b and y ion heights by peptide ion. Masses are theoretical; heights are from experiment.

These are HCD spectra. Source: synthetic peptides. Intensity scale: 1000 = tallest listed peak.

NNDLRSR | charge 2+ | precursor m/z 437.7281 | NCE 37
{175.1190, 170} "y(1)"
{229.0931, 80} "b(2)"
{262.1510, 250} "y(2)"
{266.1717, 1000} "y(4)^2+"
{323.6852, 60} "y(5)^2+"
{344.1201, 50} "b(3)"
{380.7067, 50} "y(6)^2+"
{531.3362, 40} "y(4)"
{613.3052, 40} "b(5)"
{646.3631, 30} "y(5)"

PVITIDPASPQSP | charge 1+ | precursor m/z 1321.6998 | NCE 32
{116.0706, 32} "y(1)"
{197.1284, 1000} "b(2)"
{203.1026, 63} "y(2)"
{310.2125, 937} "b(3)"
{331.1612, 74} "y(3)"
{411.2602, 800} "b(4)"
{428.2140, 895} "y(4)"
{515.2460, 232} "y(5)"
{524.3442, 158} "b(5)"
{586.2831, 32} "y(6)"
{639.3712, 937} "b(6)"
{683.3359, 568} "y(7)"
{736.4240, 84} "b(7)"
{798.3629, 42} "y(8)"
{807.4611, 126} "b(8)"
{894.4931, 232} "b(9)"
{1119.6045, 32} "b(11)"
{1206.6365, 32} "b(12)"

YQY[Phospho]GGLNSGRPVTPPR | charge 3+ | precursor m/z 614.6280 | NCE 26
{292.1292, 180} "b(2)"
{369.2245, 30} "y(3)"
{440.2616, 20} "y(8)^2+"
{483.7776, 30} "y(9)^2+"
{535.1588, 80} "b(3)"
{540.7991, 60} "y(10)^2+"
{588.7453, 20} "b(10)^2+"
{597.3411, 20} "y(11)^2+"
{625.8518, 70} "y(12)^2+"
{654.3625, 290} "y(13)^2+"
{666.3933, 50} "y(6)"
{775.8774, 1000} "y(14)^2+"
{839.9067, 30} "y(15)^2+"

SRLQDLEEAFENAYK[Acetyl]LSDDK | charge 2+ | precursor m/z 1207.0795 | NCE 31
{147.1128, 190} "y(1)"
{262.1397, 770} "y(2)"
{377.1667, 310} "y(3)"
{464.1987, 1000} "y(4)"
{485.2831, 70} "b(4)"
{577.2828, 820} "y(5)"
{600.3100, 750} "b(5)"
{713.3940, 110} "b(6)"
{747.3883, 610} "y(6)"
{752.3574, 250} "b(13)^2+"
{842.4366, 270} "b(7)"
{910.4517, 250} "y(7)"
{971.4792, 300} "b(8)"
{981.4888, 220} "y(8)"
{1042.5164, 380} "b(9)"
{1095.5317, 190} "y(9)"
{1189.5848, 340} "b(10)"
{1224.5742, 70} "y(10)"
{1318.6273, 220} "b(11)"
{1432.6703, 190} "b(12)"
{1666.7708, 190} "b(14)"

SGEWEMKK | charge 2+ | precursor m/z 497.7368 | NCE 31
{145.0608, 510} "b(2)"
{147.1128, 360} "y(1)"
{274.1034, 320} "b(3)"
{275.2078, 280} "y(2)"
{361.1887, 120} "y(5)^2+"
{406.2483, 350} "y(3)"
{425.7100, 70} "y(6)^2+"
{454.2207, 380} "y(7)^2+"
{460.1827, 80} "b(4)"
{535.2908, 440} "y(4)"
{589.2253, 110} "b(5)"
{720.2657, 20} "b(6)"
{721.3702, 1000} "y(5)"
{850.4128, 260} "y(6)"
{907.4342, 210} "y(7)"